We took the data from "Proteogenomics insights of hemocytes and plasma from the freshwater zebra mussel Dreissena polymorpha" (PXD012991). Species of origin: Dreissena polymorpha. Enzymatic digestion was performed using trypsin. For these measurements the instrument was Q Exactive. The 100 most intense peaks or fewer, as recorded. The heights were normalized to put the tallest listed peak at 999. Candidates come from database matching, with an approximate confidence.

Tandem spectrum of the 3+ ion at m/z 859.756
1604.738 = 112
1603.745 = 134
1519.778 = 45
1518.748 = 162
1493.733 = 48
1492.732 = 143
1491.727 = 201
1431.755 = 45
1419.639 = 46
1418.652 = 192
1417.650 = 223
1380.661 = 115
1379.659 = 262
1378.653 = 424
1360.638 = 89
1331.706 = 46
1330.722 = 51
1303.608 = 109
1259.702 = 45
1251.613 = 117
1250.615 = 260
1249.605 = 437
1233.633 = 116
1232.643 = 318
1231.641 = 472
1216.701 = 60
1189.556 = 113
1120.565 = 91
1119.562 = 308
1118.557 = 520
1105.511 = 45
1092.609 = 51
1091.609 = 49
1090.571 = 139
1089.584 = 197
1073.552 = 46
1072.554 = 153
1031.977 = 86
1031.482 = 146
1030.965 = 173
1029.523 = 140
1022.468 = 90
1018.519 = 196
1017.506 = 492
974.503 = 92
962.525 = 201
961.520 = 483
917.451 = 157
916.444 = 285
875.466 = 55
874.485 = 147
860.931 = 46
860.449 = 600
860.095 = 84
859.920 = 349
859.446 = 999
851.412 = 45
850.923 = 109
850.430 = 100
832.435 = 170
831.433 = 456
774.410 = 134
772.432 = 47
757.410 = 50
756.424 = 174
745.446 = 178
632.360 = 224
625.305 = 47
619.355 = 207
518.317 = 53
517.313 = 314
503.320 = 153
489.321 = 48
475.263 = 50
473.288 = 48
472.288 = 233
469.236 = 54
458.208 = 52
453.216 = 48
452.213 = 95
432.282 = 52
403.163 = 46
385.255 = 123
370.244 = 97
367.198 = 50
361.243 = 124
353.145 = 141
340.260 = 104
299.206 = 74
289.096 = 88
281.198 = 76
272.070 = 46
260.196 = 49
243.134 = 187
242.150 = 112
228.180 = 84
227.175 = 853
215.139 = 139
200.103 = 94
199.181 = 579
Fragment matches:
- internal-GIA, 242.150
- b3-H2O, 281.198
- b3, 299.206
- b4, 370.244
- y3, 385.255
- internal-PTC[Carbamidomethyl]V, 458.208
- y4, 472.288
- y4 M+1, 473.288
- a5, 489.321
- b5, 517.313
- b5 M+1, 518.317
- y5, 619.355
- y6, 756.424
- y7, 916.444
- y7 M+1, 917.451
- b9, 974.503
- y17-NH3++, 1022.468
- y8, 1029.523
- y17++, 1030.965
- y9, 1189.556
- y10, 1303.608
- y11, 1417.650
- y11 M+1, 1418.652
- y13, 1603.745
- y13 M+1, 1604.738
What it could be:
#1 KGIAFPTC[Carbamidomethyl]VSVNNC[Carbamidomethyl]IC[Carbamidomethyl]HFSPLR, probability 99%
Theoretical neutral mass: 2576.2450 Da; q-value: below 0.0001; Source protein: Peptidase M24 domain-containing protein (DPMN_031729, A0A9D4M2N9); Location: 71-92; Stretches of unproven order: K1-I3, P6-V9, S10-V11, P20-R22